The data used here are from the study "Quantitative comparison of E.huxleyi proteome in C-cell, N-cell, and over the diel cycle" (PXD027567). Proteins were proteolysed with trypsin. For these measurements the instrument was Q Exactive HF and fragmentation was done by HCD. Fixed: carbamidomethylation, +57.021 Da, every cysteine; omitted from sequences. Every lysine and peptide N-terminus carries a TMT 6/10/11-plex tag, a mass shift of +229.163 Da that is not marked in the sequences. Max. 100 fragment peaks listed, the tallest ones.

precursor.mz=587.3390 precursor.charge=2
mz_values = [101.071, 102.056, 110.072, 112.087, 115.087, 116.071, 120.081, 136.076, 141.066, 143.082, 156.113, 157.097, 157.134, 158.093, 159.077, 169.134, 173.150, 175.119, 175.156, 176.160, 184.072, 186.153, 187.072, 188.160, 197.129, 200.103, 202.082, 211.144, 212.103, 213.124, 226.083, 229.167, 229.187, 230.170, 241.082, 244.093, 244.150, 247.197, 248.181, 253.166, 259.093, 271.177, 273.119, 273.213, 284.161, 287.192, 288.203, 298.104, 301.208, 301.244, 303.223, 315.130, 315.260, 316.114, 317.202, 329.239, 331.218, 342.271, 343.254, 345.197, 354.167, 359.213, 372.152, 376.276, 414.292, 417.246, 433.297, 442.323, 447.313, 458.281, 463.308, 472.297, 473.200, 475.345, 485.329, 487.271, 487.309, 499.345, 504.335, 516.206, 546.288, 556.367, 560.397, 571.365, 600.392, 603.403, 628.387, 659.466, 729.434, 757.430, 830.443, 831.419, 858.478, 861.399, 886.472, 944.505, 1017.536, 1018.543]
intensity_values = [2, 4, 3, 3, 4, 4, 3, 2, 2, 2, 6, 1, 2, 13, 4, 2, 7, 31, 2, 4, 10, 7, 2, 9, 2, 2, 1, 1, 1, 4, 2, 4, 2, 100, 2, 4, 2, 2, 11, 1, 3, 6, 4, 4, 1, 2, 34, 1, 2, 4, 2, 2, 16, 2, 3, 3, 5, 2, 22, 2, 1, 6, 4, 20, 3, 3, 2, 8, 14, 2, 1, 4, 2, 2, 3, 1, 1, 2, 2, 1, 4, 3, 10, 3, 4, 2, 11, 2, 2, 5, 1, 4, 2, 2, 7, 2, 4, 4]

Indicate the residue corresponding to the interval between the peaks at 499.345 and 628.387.
The residue mass of glutamate (E) is 129.043, which matches the gap of 129.042.

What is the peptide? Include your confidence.
1. IVGEEELR [99%]

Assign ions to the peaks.
y1 175.119; y2 288.203; y3 417.246; y4 546.288; y7 831.419; b1 343.254; b2 442.323; b3 499.345; b4 628.387; b5 757.430; b6 886.472; y1-NH3 158.093; y2-NH3 271.177; a1 315.260; a4 600.392; a5 729.434; a6 858.478; internal-GEE-H2O 298.104; internal-GEE 316.114; imm. E 102.056; imm. R-NH3 112.087; whole tag 230.170

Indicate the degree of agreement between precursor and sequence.
Taking 587.3375 as the calculated m/z, the error equals +2.6 ppm.

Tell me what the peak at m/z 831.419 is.
The signal at m/z 831.419 is annotated y7: the last 7 residues (VGEEELR), charge 1+.

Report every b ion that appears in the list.
b1, b2, b3, b4, b5 and b6.

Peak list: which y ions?
y1, y2, y3, y4 and y7.